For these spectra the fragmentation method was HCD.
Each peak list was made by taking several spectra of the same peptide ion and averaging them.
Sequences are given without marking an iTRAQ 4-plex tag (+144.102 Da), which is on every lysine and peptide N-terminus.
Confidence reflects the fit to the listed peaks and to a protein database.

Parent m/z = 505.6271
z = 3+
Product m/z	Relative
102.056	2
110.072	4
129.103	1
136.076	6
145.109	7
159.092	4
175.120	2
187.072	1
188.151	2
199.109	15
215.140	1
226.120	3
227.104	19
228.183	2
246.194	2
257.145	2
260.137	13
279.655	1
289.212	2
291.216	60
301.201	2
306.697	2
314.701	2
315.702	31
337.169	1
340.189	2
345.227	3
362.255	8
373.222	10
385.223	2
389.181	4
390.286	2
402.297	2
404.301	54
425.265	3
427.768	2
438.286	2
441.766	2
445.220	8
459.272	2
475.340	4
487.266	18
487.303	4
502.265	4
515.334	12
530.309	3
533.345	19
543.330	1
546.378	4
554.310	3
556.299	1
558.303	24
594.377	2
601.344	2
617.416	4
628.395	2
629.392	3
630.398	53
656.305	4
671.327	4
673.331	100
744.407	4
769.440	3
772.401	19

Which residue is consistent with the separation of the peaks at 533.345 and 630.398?
gap=97.053; residue=proline (P); residue mass=97.053

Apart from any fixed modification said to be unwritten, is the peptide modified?
No modifications to list.

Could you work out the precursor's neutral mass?
(m/z − 1.00728) × 3 = 1513.859 Da.

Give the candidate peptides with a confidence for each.
DINADVLPEIK (0.99)

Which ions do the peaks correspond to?
102.056: imm. E
145.109: intact tag
187.072: internal AD
199.109: internal PE-CO
227.104: internal PE
260.137: b1
291.216: y1
306.697: y4-H2O 2+
315.702: y4 2+
340.189: internal LPE
345.227: a2
373.222: b2
404.301: y2
459.272: a3
487.266: b3
515.334: y3-H2O
530.309: a4
533.345: y3
558.303: b4
630.398: y4
656.305: b5-NH3
673.331: b5
744.407: a6
772.401: b6

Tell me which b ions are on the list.
b1, b2, b3, b4, b5 and b6.

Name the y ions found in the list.
y1, y2, y3 and y4.

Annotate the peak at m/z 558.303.
m/z 558.303 corresponds to b4, i.e. the first 4 residues (DINA), charge 1+.